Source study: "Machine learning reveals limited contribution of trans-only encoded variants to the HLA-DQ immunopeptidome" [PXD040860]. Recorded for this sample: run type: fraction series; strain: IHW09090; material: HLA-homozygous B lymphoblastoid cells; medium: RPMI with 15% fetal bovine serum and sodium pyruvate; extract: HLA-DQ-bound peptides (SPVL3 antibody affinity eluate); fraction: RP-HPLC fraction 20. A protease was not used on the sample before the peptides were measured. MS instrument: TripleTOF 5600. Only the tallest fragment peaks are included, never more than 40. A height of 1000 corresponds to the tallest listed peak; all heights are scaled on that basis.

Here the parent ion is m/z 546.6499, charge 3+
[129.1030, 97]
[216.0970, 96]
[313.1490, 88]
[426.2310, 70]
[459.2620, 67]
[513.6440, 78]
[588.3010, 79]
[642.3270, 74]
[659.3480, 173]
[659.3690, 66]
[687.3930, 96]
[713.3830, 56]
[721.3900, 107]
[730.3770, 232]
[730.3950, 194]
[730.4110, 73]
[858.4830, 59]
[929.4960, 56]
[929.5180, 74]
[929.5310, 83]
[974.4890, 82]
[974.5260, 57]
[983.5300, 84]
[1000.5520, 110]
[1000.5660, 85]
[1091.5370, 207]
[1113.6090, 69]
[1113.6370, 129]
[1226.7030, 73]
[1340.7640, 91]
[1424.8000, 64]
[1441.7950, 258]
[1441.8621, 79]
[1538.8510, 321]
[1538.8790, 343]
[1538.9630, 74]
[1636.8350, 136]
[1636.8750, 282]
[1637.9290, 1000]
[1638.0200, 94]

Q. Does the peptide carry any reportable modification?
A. No, there is none to report.

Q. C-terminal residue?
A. Asparagine (N)

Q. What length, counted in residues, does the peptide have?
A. Number of residues: 16.

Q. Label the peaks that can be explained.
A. 459.2620 -> y(4)+, 588.3010 -> y(5)+ +E, 659.3480 -> y(6)+ +A, 730.3770 -> y(7)+ +A, 858.4830 -> y(8)+ +K, 929.5180 -> y(9)+ +A, 1000.5520 -> y(10)+ +A, 1113.6370 -> y(11)+ +I, 1226.7030 -> y(12)+ +I, 1340.7640 -> y(13)+ +N, 1441.7950 -> y(14)+ +T, 1538.8510 -> y(15)+ +P, 642.3270 -> y(6)-NH3+, 983.5300 -> y(10)-NH3+, 1424.8000 -> y(14)-NH3+, 1637.9290 -> precursor+, 313.1490 -> int(PTN), 426.2310 -> int(PTNI)

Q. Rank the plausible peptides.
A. VPTNIIAAKAAEVRAN
ID confidence: 0.99

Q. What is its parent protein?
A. V-type proton ATPase subunit H (ATP6V1H, Q9UI12), residues 14 to 29.

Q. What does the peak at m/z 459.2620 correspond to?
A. You are looking at y(4)+ at m/z 459.2620, which corresponds to the last 4 residues (VRAN), charge 1+.

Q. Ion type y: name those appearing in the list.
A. y4, y5, y6, y7, y8, y9, y10, y11, y12, y13, y14 and y15.

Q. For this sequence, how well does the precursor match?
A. Taking 546.6493 as the calculated m/z, the error equals +1.1 ppm.